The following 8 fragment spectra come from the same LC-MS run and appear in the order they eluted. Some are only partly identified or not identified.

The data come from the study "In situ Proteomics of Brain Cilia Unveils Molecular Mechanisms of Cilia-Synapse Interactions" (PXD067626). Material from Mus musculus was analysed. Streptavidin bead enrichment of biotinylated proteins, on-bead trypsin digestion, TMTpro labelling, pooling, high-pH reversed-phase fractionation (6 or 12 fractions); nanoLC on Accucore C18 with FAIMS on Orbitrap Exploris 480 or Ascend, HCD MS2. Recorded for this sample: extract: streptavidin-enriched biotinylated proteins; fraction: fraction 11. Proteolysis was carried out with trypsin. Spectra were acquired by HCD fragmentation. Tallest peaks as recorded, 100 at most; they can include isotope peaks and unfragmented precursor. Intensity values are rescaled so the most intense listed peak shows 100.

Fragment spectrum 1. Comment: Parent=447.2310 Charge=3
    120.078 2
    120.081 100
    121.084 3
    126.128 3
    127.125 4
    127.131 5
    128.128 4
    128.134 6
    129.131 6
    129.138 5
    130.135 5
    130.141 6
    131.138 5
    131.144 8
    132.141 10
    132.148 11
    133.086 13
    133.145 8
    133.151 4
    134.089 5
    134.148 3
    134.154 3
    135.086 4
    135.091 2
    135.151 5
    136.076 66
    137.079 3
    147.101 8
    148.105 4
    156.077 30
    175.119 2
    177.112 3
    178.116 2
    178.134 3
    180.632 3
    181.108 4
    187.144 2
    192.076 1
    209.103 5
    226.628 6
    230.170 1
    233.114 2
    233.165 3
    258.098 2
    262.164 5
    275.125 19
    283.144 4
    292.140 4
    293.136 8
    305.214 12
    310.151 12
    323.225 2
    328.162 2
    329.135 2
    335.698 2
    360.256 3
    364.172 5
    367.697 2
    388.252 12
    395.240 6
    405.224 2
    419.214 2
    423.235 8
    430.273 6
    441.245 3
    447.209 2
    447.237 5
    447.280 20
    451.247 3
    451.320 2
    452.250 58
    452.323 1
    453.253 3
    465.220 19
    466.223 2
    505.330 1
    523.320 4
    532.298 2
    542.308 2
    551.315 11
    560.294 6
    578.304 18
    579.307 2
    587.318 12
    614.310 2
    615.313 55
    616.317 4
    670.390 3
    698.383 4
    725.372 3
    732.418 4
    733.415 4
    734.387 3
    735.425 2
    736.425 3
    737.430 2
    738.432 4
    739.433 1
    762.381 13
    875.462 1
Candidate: (tmtpro)-M(ox)YFLTAHH
Posterior probability: 99%
Molecular formula: C56[13C]7H91N13[15N]2O15S
Bonds covered: 7 of 7
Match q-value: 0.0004
Ions assigned: 120.08 (Imm-F); 136.08 (Imm-Y); 452.25 (b1); 615.31 (b2); 156.08 (y1); 275.13 (y2-H2O); 465.22 (y4); 578.30 (y5); 762.38 (b3); 310.15 (int(TAH)); 305.21 (cleaved tag); 587.32 (a2); 132.15 (reporter); 551.32 (b2-CH4SO); 132.14 (reporter); 293.14 (y2); 423.24 (int(LTAH)); 133.15 (reporter); 131.14 (reporter); 128.13 (reporter); 129.13 (reporter); 560.29 (y5-H2O); 130.14 (reporter); 131.14 (reporter); 209.10 (int(AH)); 135.15 (reporter); 130.14 (reporter); 364.17 (y3); 127.13 (reporter); 129.14 (reporter); 616.32 (b2 iso1); 698.38 (b3-CH4SO); 128.13 (reporter); 181.11 (int(AH-CO)); 292.14 (int(TAH-H2O)); 133.15 (reporter); 127.13 (reporter); 126.13 (reporter); 134.15 (reporter); 453.25 (b1 iso1); 134.15 (reporter); 137.08 (Imm-Y iso1); 725.37 (y6); 121.08 (Imm-F iso1); 734.39 (a3); 579.31 (y5 iso1); 233.11 (y4++); 447.21 (y4-H2O); 466.22 (y4 iso1); 875.46 (b4)

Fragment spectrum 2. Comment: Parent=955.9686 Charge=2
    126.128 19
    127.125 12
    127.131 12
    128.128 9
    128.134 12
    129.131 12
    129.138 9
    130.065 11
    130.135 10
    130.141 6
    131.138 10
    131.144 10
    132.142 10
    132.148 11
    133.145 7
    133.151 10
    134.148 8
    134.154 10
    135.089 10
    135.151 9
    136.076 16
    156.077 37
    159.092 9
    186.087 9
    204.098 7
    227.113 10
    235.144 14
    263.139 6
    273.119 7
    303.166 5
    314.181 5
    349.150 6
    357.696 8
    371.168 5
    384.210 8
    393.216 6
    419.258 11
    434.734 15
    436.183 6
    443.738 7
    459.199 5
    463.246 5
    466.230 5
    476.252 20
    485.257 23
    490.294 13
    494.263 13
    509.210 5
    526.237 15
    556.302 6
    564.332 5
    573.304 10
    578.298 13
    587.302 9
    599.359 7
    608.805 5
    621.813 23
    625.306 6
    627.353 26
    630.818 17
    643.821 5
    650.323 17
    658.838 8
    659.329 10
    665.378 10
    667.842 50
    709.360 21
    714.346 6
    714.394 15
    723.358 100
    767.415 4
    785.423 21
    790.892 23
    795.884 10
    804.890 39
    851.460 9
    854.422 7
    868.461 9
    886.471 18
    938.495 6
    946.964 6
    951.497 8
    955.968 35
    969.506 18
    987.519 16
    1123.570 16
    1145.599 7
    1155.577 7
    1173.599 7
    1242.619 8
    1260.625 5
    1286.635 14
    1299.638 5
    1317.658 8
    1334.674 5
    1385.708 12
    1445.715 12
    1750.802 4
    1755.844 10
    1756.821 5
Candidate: (tmtpro)-NAHSATTWSGQYVGGA
Posterior probability: 99%
Molecular formula: C77[13C]7H124N22[15N]2O27
Bonds covered: 12 of 15
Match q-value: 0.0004
Ions assigned: 723.36 (b11++); 804.89 (b12++); 955.97 (precursor++); 627.35 (b3); 621.81 (b9-H2O++); 785.42 (b5); 126.13 (reporter); 969.51 (b7-H2O); 886.47 (b6); 650.32 (b10-H2O++); 630.82 (b9++); 136.08 (Imm-Y); 987.52 (b7); 235.14 (int(YV-CO)); 490.29 (b2); 578.30 (b8-H2O++); 129.13 (reporter); 128.13 (reporter); 127.13 (reporter); 1445.72 (b11); 127.13 (reporter); 132.15 (reporter); 419.26 (b1); 131.14 (reporter); 132.14 (reporter); 130.14 (reporter); 133.15 (reporter); 134.15 (reporter); 659.33 (b10++); 131.14 (reporter); 795.88 (b12-H2O++); 868.46 (b6-H2O); 128.13 (reporter); 186.09 (y3-H2O); 129.14 (reporter); 159.09 (Imm-W); 135.15 (reporter); 587.30 (b8++); 134.15 (reporter); 1242.62 (b9-H2O); 1317.66 (b10); 854.42 (b13++); 599.36 (a3); 133.15 (reporter); 1155.58 (b8-H2O); 273.12 (int(SGQ)); 1173.60 (b8); 1145.60 (a8); 204.10 (y3); 263.14 (int(YV)); 349.15 (int(GQY)); 436.18 (int(SGQY)); 130.14 (reporter); 946.96 (precursor-H2O++); 1299.64 (b10-H2O); 466.23 (y5); 459.20 (int(WSGQ)); 1260.63 (b9); 303.17 (y4); 767.42 (b5-H2O)

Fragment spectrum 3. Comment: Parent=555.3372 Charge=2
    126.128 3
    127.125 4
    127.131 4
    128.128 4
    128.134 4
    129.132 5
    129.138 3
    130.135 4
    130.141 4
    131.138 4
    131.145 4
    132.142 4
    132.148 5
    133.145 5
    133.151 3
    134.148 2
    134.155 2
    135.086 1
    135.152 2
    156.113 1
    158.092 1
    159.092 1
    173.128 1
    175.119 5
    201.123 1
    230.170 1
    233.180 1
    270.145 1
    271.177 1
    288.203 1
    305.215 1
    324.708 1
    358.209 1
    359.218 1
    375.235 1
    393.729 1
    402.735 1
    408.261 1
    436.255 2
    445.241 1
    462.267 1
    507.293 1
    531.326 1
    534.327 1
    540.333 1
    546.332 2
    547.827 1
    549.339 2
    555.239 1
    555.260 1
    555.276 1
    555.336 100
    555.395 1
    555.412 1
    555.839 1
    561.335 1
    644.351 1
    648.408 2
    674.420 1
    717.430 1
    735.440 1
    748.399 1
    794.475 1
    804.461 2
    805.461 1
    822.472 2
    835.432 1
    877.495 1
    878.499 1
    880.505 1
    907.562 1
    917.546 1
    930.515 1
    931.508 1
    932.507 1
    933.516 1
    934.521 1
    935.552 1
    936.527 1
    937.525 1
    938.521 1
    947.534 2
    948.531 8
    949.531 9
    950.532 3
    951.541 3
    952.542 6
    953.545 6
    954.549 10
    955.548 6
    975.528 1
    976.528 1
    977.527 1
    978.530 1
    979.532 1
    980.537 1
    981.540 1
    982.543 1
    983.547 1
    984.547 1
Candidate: (tmtpro)-MLVSSLR
Posterior probability: 99%
Molecular formula: C42[13C]7H89N11[15N]2O13S
Bonds covered: 6 of 6
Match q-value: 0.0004
Ions assigned: 555.34 (precursor++); 133.15 (reporter); 175.12 (y1); 129.13 (reporter); 132.15 (reporter); 130.14 (reporter); 127.13 (reporter); 132.14 (reporter); 127.13 (reporter); 128.13 (reporter); 128.13 (reporter); 131.15 (reporter); 130.14 (reporter); 131.14 (reporter); 129.14 (reporter); 126.13 (reporter); 133.15 (reporter); 134.15 (reporter); 134.16 (reporter); 135.15 (reporter); 822.47 (b5); 648.41 (b3); 549.34 (b2); 804.46 (b5-H2O); 546.33 (precursor-H2O++); 436.26 (b1); 735.44 (b4); 555.84 (precursor++ iso1); 674.42 (y6); 158.09 (y1-NH3); 271.18 (y2-NH3); 917.55 (b6-H2O); 935.55 (b6); 805.46 (b5-H2O iso1); 561.34 (y5); 717.43 (b4-H2O); 462.27 (y4); 358.21 (y3-NH3); 445.24 (y4-NH3); 907.56 (a6); 305.22 (cleaved tag); 288.20 (y2); 408.26 (a1); 375.24 (y3); 794.48 (a5); 531.33 (b2-H2O)

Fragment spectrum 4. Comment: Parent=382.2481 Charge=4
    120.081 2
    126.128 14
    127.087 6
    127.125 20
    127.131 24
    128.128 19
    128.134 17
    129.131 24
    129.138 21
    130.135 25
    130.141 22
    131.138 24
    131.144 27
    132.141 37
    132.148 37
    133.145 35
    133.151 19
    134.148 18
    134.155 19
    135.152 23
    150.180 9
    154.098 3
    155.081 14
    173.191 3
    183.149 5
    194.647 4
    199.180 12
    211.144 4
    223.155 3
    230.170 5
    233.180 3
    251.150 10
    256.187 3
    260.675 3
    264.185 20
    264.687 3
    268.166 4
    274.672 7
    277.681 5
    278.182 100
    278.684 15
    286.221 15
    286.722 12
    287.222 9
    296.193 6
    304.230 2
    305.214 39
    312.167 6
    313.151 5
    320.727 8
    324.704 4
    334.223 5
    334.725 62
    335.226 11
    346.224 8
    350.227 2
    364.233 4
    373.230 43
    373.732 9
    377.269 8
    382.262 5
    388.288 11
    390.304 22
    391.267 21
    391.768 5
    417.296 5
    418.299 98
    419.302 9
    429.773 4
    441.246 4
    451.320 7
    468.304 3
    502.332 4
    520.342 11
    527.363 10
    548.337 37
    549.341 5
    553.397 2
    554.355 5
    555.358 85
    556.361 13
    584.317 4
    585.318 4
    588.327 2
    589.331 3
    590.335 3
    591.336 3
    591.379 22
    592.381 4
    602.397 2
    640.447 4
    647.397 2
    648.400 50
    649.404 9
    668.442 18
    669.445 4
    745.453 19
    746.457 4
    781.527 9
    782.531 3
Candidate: (tmtpro)-LHLLPGAS(-h2o)K(tmtpro)
Posterior probability: 90%
Molecular formula: C59[13C]14H122N14[15N]4O16
Bonds covered: 8 of 8
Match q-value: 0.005
Ions assigned: 278.18 (b2++); 418.30 (b1); 555.36 (b2); 334.73 (b3++); 648.40 (y4); 373.23 (y5++); 305.21 (cleaved tag); 132.15 (reporter); 132.14 (reporter); 133.15 (reporter); 131.14 (reporter); 130.14 (reporter); 127.13 (reporter); 131.14 (reporter); 129.13 (reporter); 135.15 (reporter); 130.14 (reporter); 390.30 (a1); 591.38 (y3); 391.27 (b4++); 129.14 (reporter); 127.13 (reporter); 128.13 (reporter); 133.15 (reporter); 745.45 (y5); 134.16 (reporter); 668.44 (b3); 134.15 (reporter); 128.13 (reporter); 278.68 (b2++ iso1); 126.13 (reporter); 155.08 (int(PG)); 556.36 (b2 iso1); 520.34 (y2); 335.23 (b3++ iso1); 527.36 (a2); 251.15 (int(HL)); 419.30 (b1 iso1); 781.53 (b4); 373.73 (y5++ iso1); 649.40 (y4 iso1); 451.32 (y1); 127.09 (int(PG-CO)); 296.19 (y3++); 183.15 (int(LP-CO)); 391.77 (b4++ iso1); 364.23 (int(HLL)); 669.45 (b3 iso1); 746.46 (y5 iso1); 268.17 (int(LPG)); 324.70 (y4++); 502.33 (y2-H2O); 592.38 (y3 iso1); 211.14 (int(LP)); 640.45 (a3); 429.77 (y6++); 223.16 (int(HL-CO)); 260.68 (y2++); 468.30 (b6++); 782.53 (b4 iso1)

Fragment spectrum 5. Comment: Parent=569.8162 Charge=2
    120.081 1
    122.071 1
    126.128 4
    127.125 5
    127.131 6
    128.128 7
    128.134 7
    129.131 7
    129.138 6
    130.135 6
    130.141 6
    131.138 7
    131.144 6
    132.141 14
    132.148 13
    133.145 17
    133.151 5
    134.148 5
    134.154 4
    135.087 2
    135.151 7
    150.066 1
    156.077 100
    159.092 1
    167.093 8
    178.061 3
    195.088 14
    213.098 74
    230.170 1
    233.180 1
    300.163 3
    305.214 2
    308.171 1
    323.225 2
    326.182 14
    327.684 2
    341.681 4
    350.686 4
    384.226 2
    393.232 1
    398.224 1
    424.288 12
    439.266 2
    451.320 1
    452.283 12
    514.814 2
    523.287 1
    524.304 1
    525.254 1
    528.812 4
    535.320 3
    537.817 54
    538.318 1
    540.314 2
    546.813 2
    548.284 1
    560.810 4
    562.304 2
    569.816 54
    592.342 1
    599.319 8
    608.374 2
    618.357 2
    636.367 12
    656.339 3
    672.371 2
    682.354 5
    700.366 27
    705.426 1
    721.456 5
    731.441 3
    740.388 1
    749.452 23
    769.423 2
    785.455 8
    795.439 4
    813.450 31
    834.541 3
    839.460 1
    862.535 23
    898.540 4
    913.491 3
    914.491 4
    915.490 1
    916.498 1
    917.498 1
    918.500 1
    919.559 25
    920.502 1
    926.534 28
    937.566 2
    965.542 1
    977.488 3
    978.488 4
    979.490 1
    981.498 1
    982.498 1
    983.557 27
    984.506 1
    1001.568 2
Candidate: (tmtpro)-FM(ox)TLLGH
Posterior probability: 99%
Molecular formula: C46[13C]7H84N10[15N]2O13S
Bonds covered: 6 of 6
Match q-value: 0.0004
Ions assigned: 156.08 (y1); 213.10 (y2); 537.82 (precursor-CH4SO++); 569.82 (precursor++); 813.45 (b4); 926.53 (b5); 700.37 (b3); 983.56 (b6); 919.56 (b6-CH4SO); 862.54 (b5-CH4SO); 749.45 (b4-CH4SO); 133.15 (reporter); 326.18 (y3); 195.09 (y2-H2O); 132.14 (reporter); 132.15 (reporter); 452.28 (b1); 636.37 (b3-CH4SO); 424.29 (a1); 785.46 (a4); 599.32 (b2); 129.13 (reporter); 128.13 (reporter); 128.13 (reporter); 135.15 (reporter); 131.14 (reporter); 127.13 (reporter); 130.14 (reporter); 131.14 (reporter); 130.14 (reporter); 129.14 (reporter); 682.35 (b3-H2O); 127.13 (reporter); 133.15 (reporter); 134.15 (reporter); 795.44 (b4-H2O); 560.81 (precursor-H2O++); 134.15 (reporter); 898.54 (a5); 126.13 (reporter); 535.32 (b2-CH4SO); 439.27 (y4); 672.37 (a3); 305.21 (cleaved tag); 540.31 (y5); 120.08 (Imm-F); 965.54 (b6-H2O); 308.17 (y3-H2O); 538.32 (precursor-CH4SO++ iso1)

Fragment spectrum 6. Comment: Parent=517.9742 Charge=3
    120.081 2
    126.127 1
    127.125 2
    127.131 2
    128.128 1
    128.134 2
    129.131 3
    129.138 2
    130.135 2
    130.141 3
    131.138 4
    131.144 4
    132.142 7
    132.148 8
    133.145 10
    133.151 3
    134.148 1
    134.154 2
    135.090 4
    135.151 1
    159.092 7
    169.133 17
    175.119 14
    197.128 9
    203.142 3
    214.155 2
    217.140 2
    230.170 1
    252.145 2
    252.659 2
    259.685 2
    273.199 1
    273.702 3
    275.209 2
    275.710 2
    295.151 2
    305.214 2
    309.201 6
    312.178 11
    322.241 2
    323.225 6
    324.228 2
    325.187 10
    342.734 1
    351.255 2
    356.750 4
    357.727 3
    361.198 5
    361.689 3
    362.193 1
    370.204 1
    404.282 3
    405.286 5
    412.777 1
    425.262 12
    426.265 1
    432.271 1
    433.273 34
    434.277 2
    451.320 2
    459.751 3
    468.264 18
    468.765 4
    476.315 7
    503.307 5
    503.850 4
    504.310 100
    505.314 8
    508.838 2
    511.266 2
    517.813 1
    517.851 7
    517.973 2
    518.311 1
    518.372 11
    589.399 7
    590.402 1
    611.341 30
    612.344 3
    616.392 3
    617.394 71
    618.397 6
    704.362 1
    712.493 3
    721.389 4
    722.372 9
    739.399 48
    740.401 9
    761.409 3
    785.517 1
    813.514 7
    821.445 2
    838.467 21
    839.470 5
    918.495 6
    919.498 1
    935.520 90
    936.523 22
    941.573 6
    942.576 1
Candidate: (tmtpro)-QALPVQWLHR
Posterior probability: 99%
Molecular formula: C66[13C]7H115N19[15N]2O16
Bonds covered: 9 of 9
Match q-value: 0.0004
Ions assigned: 504.31 (b2); 935.52 (y7); 617.39 (b3); 739.40 (y5); 433.27 (b1); 611.34 (y4); 936.52 (y7 iso1); 838.47 (y6); 468.26 (y7++); 169.13 (int(PV-CO)); 175.12 (y1); 425.26 (y3); 312.18 (y2); 133.15 (reporter); 325.19 (int(PVQ)); 722.37 (y5-NH3); 740.40 (y5 iso1); 197.13 (int(PV)); 132.15 (reporter); 505.31 (b2 iso1); 476.32 (a2); 132.14 (reporter); 589.40 (a3); 159.09 (Imm-W); 813.51 (b5); 918.50 (y7-NH3); 941.57 (b6); 618.40 (b3 iso1); 839.47 (y6 iso1); 468.77 (y7++ iso1); 131.14 (reporter); 131.14 (reporter); 129.13 (reporter); 133.15 (reporter); 612.34 (y4 iso1); 459.75 (y7-NH3++); 361.69 (y5-NH3++); 130.14 (reporter); 761.41 (int(PVQWLH)); 517.97 (precursor+++); 130.14 (reporter); 434.28 (b1 iso1); 128.13 (reporter); 821.45 (y6-NH3); 127.13 (reporter); 129.14 (reporter); 305.21 (cleaved tag); 134.15 (reporter); 127.13 (reporter); 295.15 (y2-NH3); 511.27 (int(PVQW)); 135.15 (reporter); 128.13 (reporter); 919.50 (y7-NH3 iso1); 370.20 (y5++); 426.27 (y3 iso1); 362.19 (y5-NH3++ iso1); 134.15 (reporter); 590.40 (a3 iso1); 942.58 (b6 iso1); 126.13 (reporter); 785.52 (a5); 518.31 (precursor+++ iso1)

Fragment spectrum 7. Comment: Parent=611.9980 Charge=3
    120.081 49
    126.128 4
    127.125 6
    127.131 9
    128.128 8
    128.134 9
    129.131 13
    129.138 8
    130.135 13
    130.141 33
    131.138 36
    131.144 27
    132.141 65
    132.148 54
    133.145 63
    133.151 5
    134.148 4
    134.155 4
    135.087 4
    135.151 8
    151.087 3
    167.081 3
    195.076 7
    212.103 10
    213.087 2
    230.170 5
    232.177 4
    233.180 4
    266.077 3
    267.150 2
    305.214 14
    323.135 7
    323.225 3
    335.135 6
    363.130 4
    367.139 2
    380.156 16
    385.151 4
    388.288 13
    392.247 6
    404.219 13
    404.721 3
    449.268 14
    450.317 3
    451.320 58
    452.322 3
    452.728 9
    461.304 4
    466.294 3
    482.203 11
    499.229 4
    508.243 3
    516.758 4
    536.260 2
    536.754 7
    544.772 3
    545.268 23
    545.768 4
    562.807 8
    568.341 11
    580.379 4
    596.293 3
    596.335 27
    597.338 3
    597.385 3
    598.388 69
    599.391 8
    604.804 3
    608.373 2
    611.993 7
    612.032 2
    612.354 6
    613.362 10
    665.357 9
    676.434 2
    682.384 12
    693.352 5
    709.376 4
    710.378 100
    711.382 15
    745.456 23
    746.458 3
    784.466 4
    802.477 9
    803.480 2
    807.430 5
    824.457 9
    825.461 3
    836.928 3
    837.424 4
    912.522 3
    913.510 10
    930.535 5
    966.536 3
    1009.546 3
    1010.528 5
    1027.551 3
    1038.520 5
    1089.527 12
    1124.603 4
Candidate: (tmtpro)-SGFNPN(-nh3)QGFFK(tmtpro)
Posterior probability: 75%
Close rivals: something unlisted (25%)
Ions assigned: 710.38 (b4); 598.39 (y2); 132.14 (reporter); 133.15 (reporter); 451.32 (y1); 132.15 (reporter); 120.08 (Imm-F); 131.14 (reporter); 130.14 (reporter); 131.14 (reporter); 596.34 (b3); 745.46 (y3); 380.16 (int(PN(-nh3)QG)); 711.38 (b4 iso1); 305.21 (cleaved tag); 449.27 (b2); 130.14 (reporter); 129.13 (reporter); 1089.53 (b8); 682.38 (a4); 568.34 (a3); 913.51 (y5-NH3); 212.10 (int(NP)); 802.48 (y4); 128.13 (reporter); 127.13 (reporter); 129.14 (reporter); 562.81 (y7++); 599.39 (y2 iso1); 135.15 (reporter); 128.13 (reporter); 195.08 (int(PN(-nh3))); 323.14 (int(PN(-nh3)Q)); 611.99 (precursor+++); 392.25 (b1); 127.13 (reporter); 807.43 (b5); 133.15 (reporter); 930.54 (y5); 1010.53 (y6-NH3); 134.15 (reporter); 134.16 (reporter); 126.13 (reporter); 1124.60 (y7); 784.47 (y4-H2O); 580.38 (y2-H2O); 746.46 (y3 iso1); 452.32 (y1 iso1); 167.08 (int(PN(-nh3)-CO)); 1027.55 (y6); 597.34 (b3 iso1); 803.48 (y4 iso1)

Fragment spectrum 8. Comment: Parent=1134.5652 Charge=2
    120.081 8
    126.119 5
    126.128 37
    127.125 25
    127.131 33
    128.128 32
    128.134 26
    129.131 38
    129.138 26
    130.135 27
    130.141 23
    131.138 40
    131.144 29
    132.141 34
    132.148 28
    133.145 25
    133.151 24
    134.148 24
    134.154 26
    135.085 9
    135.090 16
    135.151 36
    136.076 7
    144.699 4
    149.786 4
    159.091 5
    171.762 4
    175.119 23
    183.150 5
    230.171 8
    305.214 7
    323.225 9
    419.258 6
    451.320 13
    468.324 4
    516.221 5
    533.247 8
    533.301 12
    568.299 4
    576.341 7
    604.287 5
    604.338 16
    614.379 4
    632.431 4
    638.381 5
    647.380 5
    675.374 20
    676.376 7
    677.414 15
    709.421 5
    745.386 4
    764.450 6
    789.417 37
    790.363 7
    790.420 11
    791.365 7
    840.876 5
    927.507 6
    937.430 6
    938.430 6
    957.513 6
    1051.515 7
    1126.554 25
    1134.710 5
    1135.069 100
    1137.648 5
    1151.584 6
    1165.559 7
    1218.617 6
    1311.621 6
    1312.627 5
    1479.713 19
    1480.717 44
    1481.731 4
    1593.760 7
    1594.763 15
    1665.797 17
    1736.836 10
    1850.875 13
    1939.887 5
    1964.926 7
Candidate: (tmtpro)-NNAANPAFNLFWAGWDR
Posterior probability: 99%
Molecular formula: C99[13C]7H147N27[15N]2O27
Bonds covered: 12 of 16
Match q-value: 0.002
Ions assigned: 131.14 (reporter); 129.13 (reporter); 789.42 (b5); 126.13 (reporter); 135.15 (reporter); 132.14 (reporter); 127.13 (reporter); 128.13 (reporter); 131.14 (reporter); 132.15 (reporter); 130.14 (reporter); 129.14 (reporter); 134.15 (reporter); 128.13 (reporter); 127.13 (reporter); 133.15 (reporter); 134.15 (reporter); 133.15 (reporter); 130.14 (reporter); 175.12 (y1); 675.37 (b4); 1479.71 (y12); 604.34 (b3); 533.30 (b2); 790.42 (b5 iso1); 120.08 (Imm-F); 533.25 (y4); 305.21 (cleaved tag); 790.36 (y6); 791.37 (y6 iso1); 576.34 (a3); 1593.76 (y13); 676.38 (b4 iso1); 419.26 (b1); 1311.62 (y10); 957.51 (b7); 938.43 (y7 iso1); 937.43 (y7); 1218.62 (b9); 1312.63 (y10 iso1); 647.38 (a4); 159.09 (Imm-W); 516.22 (y4-NH3); 604.29 (y5); 126.12 (reporter)